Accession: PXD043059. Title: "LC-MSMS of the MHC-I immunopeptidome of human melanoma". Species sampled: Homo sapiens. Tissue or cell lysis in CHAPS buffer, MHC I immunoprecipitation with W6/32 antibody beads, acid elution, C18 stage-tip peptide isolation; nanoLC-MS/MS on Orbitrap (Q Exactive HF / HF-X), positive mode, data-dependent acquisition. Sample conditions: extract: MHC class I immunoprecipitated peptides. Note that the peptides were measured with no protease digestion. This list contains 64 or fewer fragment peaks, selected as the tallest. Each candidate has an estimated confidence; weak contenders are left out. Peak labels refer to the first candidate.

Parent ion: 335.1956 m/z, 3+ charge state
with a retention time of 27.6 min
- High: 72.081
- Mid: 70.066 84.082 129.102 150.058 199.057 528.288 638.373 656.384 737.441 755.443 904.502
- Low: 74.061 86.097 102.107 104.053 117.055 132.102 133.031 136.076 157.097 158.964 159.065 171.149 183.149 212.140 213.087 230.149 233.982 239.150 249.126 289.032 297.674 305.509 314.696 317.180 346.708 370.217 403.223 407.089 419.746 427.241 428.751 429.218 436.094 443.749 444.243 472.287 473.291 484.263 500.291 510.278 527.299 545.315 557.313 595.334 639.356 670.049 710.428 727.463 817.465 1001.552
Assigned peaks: {"150.058": "y1", "249.126": "y2", "403.223": "y7++", "904.502": "y8", "755.443": "b7", "443.749": "y8-H2O++", "444.243": "y8-NH3++", "737.441": "b7-H2O", "171.149": "a2", "212.140": "TK-H2O internal", "230.149": "TK internal", "427.241": "VRGN internal", "429.218": "RGNT internal", "72.081": "imm(V)", "74.061": "imm(T)", "84.082": "imm(K-NH3)", "104.053": "imm(M)"}
Peptide: VVRGNTKVM
Confidence: high
Modifications: none | Monoisotopic mass: 1002.5644 Da | Precursor mass error: +0.5 ppm | Share of listed intensity explained: 49% | Taxon: Homo sapiens | Order not shown by the fragments: R3-K7